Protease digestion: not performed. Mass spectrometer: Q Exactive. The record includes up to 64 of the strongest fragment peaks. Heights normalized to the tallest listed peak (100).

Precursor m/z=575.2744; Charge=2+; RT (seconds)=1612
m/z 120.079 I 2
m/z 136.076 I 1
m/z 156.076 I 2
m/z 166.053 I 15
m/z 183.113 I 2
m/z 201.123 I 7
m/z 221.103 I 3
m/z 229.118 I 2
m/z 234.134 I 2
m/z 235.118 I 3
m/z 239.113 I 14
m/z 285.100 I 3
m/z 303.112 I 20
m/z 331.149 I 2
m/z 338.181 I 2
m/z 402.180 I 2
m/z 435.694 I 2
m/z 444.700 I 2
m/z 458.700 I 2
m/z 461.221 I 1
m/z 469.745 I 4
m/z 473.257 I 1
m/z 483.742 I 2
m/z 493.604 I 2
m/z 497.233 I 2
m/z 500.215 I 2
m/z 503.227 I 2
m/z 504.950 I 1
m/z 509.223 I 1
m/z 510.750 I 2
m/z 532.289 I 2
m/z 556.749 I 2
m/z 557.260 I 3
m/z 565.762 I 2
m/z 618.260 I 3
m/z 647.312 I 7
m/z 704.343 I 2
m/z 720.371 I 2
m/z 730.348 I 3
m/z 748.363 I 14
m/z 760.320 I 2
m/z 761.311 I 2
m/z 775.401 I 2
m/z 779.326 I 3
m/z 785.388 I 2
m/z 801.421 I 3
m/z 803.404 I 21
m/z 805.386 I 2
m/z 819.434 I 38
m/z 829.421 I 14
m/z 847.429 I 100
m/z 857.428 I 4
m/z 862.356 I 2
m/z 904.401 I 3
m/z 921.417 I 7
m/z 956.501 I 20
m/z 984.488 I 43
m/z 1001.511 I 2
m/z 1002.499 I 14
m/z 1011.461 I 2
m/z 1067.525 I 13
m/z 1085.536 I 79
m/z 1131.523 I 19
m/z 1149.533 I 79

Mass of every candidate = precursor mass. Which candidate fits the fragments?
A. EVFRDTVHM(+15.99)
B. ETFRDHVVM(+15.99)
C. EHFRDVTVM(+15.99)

Answer: A
Matched b and y ion counts: 14 for A, 3 for B and 3 for C.

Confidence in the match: firm, 99%
Peak labels:
ion	m/z
imm(F)	120.079
y(1)	166.053
a(2)	201.123
b(2)	229.118
y(2)-CH4SO	239.113
y(2)-H2O	285.100
y(2)	303.112
y(3)-CH4SO	338.181
y(3)	402.180
y(7) 2+	461.221
b(8)-H2O 2+	483.742
y(4)	503.227
y(8) 2+	510.750
b(4)	532.289
y(5)	618.260
b(5)	647.312
a(6)	720.371
b(6)-H2O	730.348
b(6)	748.363
a(7)	819.434
b(7)-H2O	829.421
b(7)	847.429
y(7)-CH4SO	857.428
y(7)-NH3	904.401
y(7)	921.417
b(8)	984.488
prec	1149.533